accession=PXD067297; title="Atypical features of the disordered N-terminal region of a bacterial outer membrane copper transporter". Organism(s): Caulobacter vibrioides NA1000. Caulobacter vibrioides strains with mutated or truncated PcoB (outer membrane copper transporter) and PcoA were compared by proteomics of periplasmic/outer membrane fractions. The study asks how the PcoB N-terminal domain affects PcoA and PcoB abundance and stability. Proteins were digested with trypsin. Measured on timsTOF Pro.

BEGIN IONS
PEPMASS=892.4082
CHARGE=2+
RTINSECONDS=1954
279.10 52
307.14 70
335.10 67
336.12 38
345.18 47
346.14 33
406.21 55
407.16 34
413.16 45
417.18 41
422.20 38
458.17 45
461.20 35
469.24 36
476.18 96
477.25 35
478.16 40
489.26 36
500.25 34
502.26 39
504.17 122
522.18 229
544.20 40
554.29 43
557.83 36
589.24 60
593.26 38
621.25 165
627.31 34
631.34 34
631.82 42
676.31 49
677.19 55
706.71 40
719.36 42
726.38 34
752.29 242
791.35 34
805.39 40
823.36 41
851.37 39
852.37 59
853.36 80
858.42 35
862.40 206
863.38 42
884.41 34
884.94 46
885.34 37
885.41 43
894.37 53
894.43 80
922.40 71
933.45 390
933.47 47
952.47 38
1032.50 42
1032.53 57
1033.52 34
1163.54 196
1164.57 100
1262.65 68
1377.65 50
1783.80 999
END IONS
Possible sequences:
  YGDADVMVAGGAEAAVC(cam)K	almost certain, 99%
Mods: carbamidomethylation on C17
From protein: 3-oxoacyl-[acyl-carrier-protein] synthase 2 (CCNA_01750, A0A0H3CA77)
Organism: Caulobacter vibrioides
Labelled peaks:
| m/z | ion |
|---|---|
| 307.14 | y2 |
| 336.12 | b3 |
| 346.14 | int. DVM |
| 406.21 | y3 |
| 407.16 | b4 |
| 417.18 | int. ADVM |
| 477.25 | y4 |
| 504.17 | b5-H2O |
| 522.18 | b5 |
| 593.26 | a6 |
| 621.25 | b6 |
| 631.82 | y13^2+ |
| 752.29 | b7 |
| 805.39 | y8 |
| 823.36 | a8 |
| 851.37 | b8 |
| 862.40 | y9 |
| 922.40 | b9 |
| 933.45 | y10 |
| 1032.53 | y11 |
| 1163.54 | y12 |
| 1262.65 | y13 |
| 1377.65 | y14 |
| 1783.80 | prec |